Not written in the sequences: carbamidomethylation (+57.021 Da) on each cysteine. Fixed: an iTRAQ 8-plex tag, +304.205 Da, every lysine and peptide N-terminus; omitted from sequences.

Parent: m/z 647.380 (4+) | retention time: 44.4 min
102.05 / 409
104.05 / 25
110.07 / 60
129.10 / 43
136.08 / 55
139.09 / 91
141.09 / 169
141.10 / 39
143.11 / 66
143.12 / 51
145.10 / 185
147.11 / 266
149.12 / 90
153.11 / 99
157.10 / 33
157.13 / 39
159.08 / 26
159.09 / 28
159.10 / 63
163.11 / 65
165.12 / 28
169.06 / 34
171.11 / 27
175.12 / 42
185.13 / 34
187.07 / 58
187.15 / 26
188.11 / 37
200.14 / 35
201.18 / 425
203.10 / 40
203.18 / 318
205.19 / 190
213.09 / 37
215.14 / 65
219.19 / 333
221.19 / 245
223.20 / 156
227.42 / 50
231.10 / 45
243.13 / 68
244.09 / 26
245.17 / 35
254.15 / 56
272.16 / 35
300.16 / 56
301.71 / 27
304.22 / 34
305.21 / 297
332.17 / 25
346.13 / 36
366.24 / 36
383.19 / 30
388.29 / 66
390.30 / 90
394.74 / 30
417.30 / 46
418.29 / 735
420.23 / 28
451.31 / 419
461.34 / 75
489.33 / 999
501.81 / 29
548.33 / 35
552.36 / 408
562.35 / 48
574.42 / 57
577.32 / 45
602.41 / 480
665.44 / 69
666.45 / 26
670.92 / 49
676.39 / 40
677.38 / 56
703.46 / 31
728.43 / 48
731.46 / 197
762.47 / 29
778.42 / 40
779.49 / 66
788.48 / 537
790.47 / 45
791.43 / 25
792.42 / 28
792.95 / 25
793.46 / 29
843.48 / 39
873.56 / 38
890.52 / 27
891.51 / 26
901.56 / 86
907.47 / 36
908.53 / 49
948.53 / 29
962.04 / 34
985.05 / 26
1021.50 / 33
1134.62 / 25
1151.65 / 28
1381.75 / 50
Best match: LALEGLTEDKENLTK, secure
Mods: only the fixed ones
Bonds covered: 14 of 14
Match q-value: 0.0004
Measured neutral mass: 2585.491 Da
Fragment annotation: 489.33 b2; 418.29 b1; 788.48 b5; 602.41 b3; 451.31 y1; 102.05 imm(E); 552.36 y2; 305.21 tag ion; 731.46 b4; 390.30 a1; 901.56 b6; 461.34 a2; 665.44 y3; 243.13 int. LE; 779.49 y4; 215.14 int. LT; 187.07 int. EG; 574.42 a3; 300.16 int. LEG; 677.38 int. EDK; 143.12 int. GL-CO; 670.92 y6 2+; 908.53 y5; 728.43 y7 2+; 562.35 int. KE; 231.10 int. TE; 676.39 int. KEN; 778.42 int. TEDK; 203.10 int. TE-CO; 843.48 y9 2+; 157.13 int. AL-CO; 213.09 int. TE-H2O; 548.33 int. DK; 185.13 int. AL; 169.06 int. EG-H2O; 703.46 a4; 793.46 y8 2+ M+1; 762.47 y4-NH3; 171.11 int. GL; 890.52 y5-H2O; 891.51 y5-NH3; 159.08 int. EG-CO; 187.15 int. LT-CO; 792.95 y8 2+

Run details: This sample is of Capra hircus origin. Recorded for this sample: strain: Anhui white goat; material: ovary; itraq mix: prepubertal and pubertal ovaries. For digestion, trypsin was used. The experiment used Q Exactive HF as its mass spectrometer.